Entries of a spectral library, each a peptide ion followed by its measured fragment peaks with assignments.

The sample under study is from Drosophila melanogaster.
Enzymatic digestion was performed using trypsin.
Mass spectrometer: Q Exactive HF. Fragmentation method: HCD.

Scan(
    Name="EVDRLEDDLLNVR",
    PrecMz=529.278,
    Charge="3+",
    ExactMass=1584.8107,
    mass=[102.055, 112.087, 115.087, 120.081, 129.102, 130.050, 147.113, 156.101, 157.133, 158.092, 175.119, 183.113, 185.056, 185.128, 186.124, 199.181, 201.123, 211.107, 214.119, 216.098, 217.136, 227.066, 228.134, 229.118, 231.062, 241.621, 255.108, 257.161, 272.136, 274.188, 326.135, 354.177, 371.204, 388.230, 399.204, 465.210, 482.236, 484.293, 501.314, 514.262, 545.270, 567.324, 595.320, 614.399, 621.844, 622.347, 629.289, 679.356, 696.366, 724.362, 728.892, 729.423, 744.317, 839.388, 844.453, 857.404, 882.431, 936.404, 954.417, 972.426, 1049.484, 1067.501, 1085.514, 1086.555],
    i=[0.19, 0.04, 0.04, 0.06, 0.03, 0.05, 0.03, 0.03, 0.04, 0.06, 0.34, 0.25, 0.03, 0.03, 0.09, 0.04, 0.28, 0.06, 0.06, 0.04, 0.03, 0.05, 0.10, 0.04, 0.07, 0.03, 0.07, 0.08, 0.03, 0.16, 0.03, 0.04, 0.16, 0.75, 0.04, 0.03, 0.41, 0.04, 1.00, 0.06, 0.03, 0.11, 0.29, 0.26, 0.04, 0.05, 0.09, 0.25, 0.05, 0.18, 0.05, 0.17, 0.07, 0.16, 0.13, 0.06, 0.04, 0.09, 0.67, 0.25, 0.03, 0.09, 0.06, 0.03],
    annotation=["a1", "R-NH3 immonium", "", "", "", "", "", "", "", "y1-NH3", "y1", "", "", "", "int(NV-CO)", "", "a2", "b2-H2O", "int(NV)", "", "", "", "int(LN)", "b2", "int(DD)", "b4-H2O^2", "", "y2-NH3", "int(DR)", "y2", "b3-H2O", "", "y3-NH3", "y3", "", "", "b4-H2O", "", "y4", "int(DRLE)", "", "", "b5-H2O", "y5", "y10^2", "y10^2+i", "", "y11^2", "", "b6-H2O", "y12^2", "y6", "", "b7-H2O", "y7", "b7", "", "", "b8-H2O", "b8", "", "b9-H2O", "b9", ""]
)
Confidence: 99%

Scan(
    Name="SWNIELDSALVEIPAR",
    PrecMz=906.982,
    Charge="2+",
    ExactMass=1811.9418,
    mass=[101.071, 102.056, 104.053, 110.072, 115.050, 120.081, 129.066, 129.102, 130.065, 132.081, 136.076, 147.113, 159.092, 171.076, 175.119, 183.113, 185.092, 187.088, 200.139, 201.124, 212.103, 215.139, 228.134, 240.098, 243.135, 244.166, 246.124, 251.150, 258.109, 274.119, 292.129, 301.129, 303.178, 320.123, 326.182, 343.209, 357.177, 360.166, 364.235, 368.155, 388.161, 456.293, 473.254, 501.247, 571.323, 572.245, 585.341, 613.268, 630.286, 684.407, 797.493, 868.529, 955.559, 986.491, 999.487, 1070.585, 1099.576, 1183.673, 1294.693, 1312.713, 1314.733, 1425.800, 1539.845, 1540.829],
    i=[0.26, 0.21, 0.10, 0.35, 0.09, 0.98, 0.25, 0.38, 0.14, 0.13, 0.41, 0.12, 0.16, 0.09, 0.41, 0.11, 0.10, 0.16, 0.44, 0.10, 0.17, 0.14, 0.33, 0.30, 0.12, 0.13, 0.51, 0.19, 0.15, 1.00, 0.10, 0.13, 0.21, 0.14, 0.22, 0.99, 0.17, 0.15, 0.09, 0.09, 0.64, 0.55, 0.09, 0.16, 0.14, 0.10, 0.39, 0.09, 0.12, 0.37, 0.40, 0.23, 0.61, 0.36, 0.32, 0.77, 0.11, 0.67, 0.12, 0.88, 0.11, 0.26, 0.15, 0.09],
    annotation=["", "E immonium", "", "", "", "", "", "", "", "", "", "", "W immonium", "", "y1", "", "", "", "int(NI-CO)", "", "", "int(IE-CO)", "int(NI)", "", "int(IE)", "", "a2", "", "", "b2", "", "int(WN)", "", "", "y3-NH3", "y3", "int(NIE)", "a3", "", "", "b3", "y4", "a4", "b4", "", "", "y5", "b5-NH3", "b5", "y6", "y7", "y8", "y9", "", "", "y10", "", "y11", "y12-H2O", "y12", "", "y13", "y14", ""]
)
Confidence: 99%

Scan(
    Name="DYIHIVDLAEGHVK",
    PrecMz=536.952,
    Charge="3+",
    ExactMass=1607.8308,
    mass=[101.071, 102.055, 104.053, 110.072, 120.081, 129.102, 130.086, 136.076, 147.113, 157.134, 159.092, 166.062, 166.086, 167.093, 173.092, 173.129, 175.119, 184.169, 185.129, 195.088, 201.124, 209.140, 215.138, 223.155, 233.190, 237.135, 246.181, 249.160, 251.103, 251.150, 260.107, 276.151, 279.098, 294.155, 306.120, 315.180, 324.131, 364.234, 367.171, 383.241, 395.164, 423.199, 440.262, 465.247, 466.243, 494.237, 501.248, 529.239, 551.292, 569.304, 578.331, 609.340, 631.395, 640.342, 642.327, 722.362, 741.395, 753.427, 800.470, 856.420, 868.449, 929.516, 967.522, 969.511],
    i=[0.07, 0.16, 0.14, 1.00, 0.42, 0.36, 0.20, 0.40, 0.33, 0.08, 0.06, 0.08, 0.07, 0.10, 0.06, 0.06, 0.14, 0.07, 0.06, 0.19, 0.15, 0.06, 0.06, 0.23, 0.09, 0.11, 0.13, 0.13, 0.64, 0.43, 0.18, 0.09, 0.13, 0.11, 0.13, 0.07, 0.30, 0.12, 0.09, 0.09, 0.15, 0.12, 0.35, 0.28, 0.14, 0.14, 0.08, 0.48, 0.12, 0.46, 0.16, 0.06, 0.07, 0.47, 0.34, 0.06, 0.13, 0.08, 0.09, 0.50, 0.09, 0.10, 0.10, 0.08],
    annotation=["", "E immonium", "", "H immonium", "", "y1-H2O", "y1-NH3", "Y immonium", "y1", "int(LA-CO)", "", "", "", "int(GH-CO)", "", "", "", "", "int(LA)", "int(GH)", "", "int(HV-CO)", "", "int(IH-CO)", "", "int(HV)", "y2", "", "a2", "int(IH)", "", "y5-H2O^2", "b2", "int(GHV)", "int(EGH-H2O)", "", "int(EGH)", "int(IHI)", "", "y3", "", "int(EGHV)", "y4", "int(HIVD)", "", "", "a4", "b4", "y5-H2O", "y5", "", "y11^2", "", "y6", "b5", "", "b6", "y7", "", "b7", "y8", "", "y9", "b8"]
)
Confidence: 99%

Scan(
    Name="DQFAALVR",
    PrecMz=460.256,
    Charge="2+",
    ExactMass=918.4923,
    mass=[110.072, 115.050, 115.087, 120.081, 129.066, 129.102, 130.065, 130.086, 132.081, 133.061, 136.076, 143.118, 147.113, 157.133, 158.092, 159.092, 170.060, 175.119, 181.061, 183.149, 184.072, 185.129, 185.165, 191.118, 199.072, 199.181, 201.123, 209.056, 210.041, 211.144, 213.161, 216.098, 219.114, 226.082, 227.066, 239.114, 241.134, 244.093, 244.163, 256.165, 257.160, 269.091, 274.187, 286.116, 288.203, 290.150, 328.130, 346.140, 356.125, 357.250, 370.244, 375.238, 387.272, 391.160, 403.233, 458.308, 529.346, 635.325, 659.389, 670.395, 676.415, 734.394, 787.448, 861.410],
    i=[0.24, 0.06, 0.04, 0.50, 0.12, 0.27, 0.04, 0.08, 0.05, 0.98, 0.09, 0.04, 0.13, 0.05, 0.07, 0.15, 0.10, 0.50, 0.07, 0.05, 0.06, 0.04, 0.08, 0.06, 0.04, 0.04, 0.06, 0.12, 0.06, 0.05, 0.05, 0.07, 0.08, 0.12, 0.31, 0.06, 0.05, 0.66, 0.04, 0.07, 0.13, 0.07, 0.10, 0.04, 0.04, 0.16, 0.06, 0.07, 0.04, 0.11, 0.06, 0.04, 0.19, 0.05, 0.06, 0.52, 0.81, 0.04, 0.04, 0.04, 1.00, 0.04, 0.07, 0.04],
    annotation=["", "", "", "F immonium", "", "", "", "", "", "", "", "", "", "int(AL-CO)", "y1-NH3", "", "", "y1", "", "", "", "int(AL)", "int(LV-CO)", "int(FA-CO)", "", "", "", "", "", "", "int(LV)", "a2", "int(FA)", "b2-H2O", "b2-NH3", "", "", "b2", "", "int(AAL)", "y2-NH3", "", "y2", "", "", "int(FAA)", "", "", "", "", "y3-NH3", "", "y3", "b3", "int(FAAL)", "y4", "y5", "", "y6-NH3", "", "y6", "", "y7-NH3", ""]
)
Confidence: 99%